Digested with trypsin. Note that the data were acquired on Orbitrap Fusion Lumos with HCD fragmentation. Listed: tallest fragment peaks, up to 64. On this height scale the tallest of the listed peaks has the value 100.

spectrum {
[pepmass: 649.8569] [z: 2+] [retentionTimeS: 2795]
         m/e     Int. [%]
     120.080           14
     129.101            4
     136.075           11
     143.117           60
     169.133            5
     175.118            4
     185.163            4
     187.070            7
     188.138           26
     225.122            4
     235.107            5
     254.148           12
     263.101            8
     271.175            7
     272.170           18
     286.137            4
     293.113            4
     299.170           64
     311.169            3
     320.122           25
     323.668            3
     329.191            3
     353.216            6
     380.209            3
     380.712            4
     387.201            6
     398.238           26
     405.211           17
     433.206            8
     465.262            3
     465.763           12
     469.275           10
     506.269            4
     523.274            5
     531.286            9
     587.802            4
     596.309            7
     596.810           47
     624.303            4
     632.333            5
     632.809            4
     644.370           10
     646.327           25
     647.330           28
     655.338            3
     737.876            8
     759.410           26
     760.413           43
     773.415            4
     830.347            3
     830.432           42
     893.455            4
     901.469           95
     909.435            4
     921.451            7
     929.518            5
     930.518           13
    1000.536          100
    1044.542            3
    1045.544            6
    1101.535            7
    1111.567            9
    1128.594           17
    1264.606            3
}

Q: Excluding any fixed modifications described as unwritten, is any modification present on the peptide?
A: Yes, carbamidomethylation on the N-terminus.

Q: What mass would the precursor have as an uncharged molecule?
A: It comes to 1297.699 Da, via (m/z − 1.00728) × 2.

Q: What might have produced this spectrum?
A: [Carbamidomethyl]-LQVAGEITTGPR
Confidence in the match: 0.85
Not ruled out: anything else (0.15)

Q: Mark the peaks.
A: 1000.536 y10, 901.469 y9, 299.170 b2, 143.117 a1, 830.432 y8, 398.238 b3, 272.170 y2, 1128.594 y11, 644.370 y6, 469.275 b4, 1111.567 y11-17, 531.286 y5, 187.070 int(GE), 271.175 a2, 773.415 y7, 175.118 y1, 655.338 b6, 329.191 y3

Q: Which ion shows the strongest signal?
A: At m/z 1000.536 the ion is y10, which denotes the last 10 residues (VAGEITTGPR), charge 1+.

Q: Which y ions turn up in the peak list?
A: y1, y2, y3, y5, y6, y7, y8, y9, y10 and y11.

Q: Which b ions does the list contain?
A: b2, b3, b4 and b6.

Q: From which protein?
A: Electrogenic aspartate/glutamate antiporter SLC25A12, mitochondrial (SLC25A12, O75746), residues 454 to 465 (not unique: other genes encoding it, 1).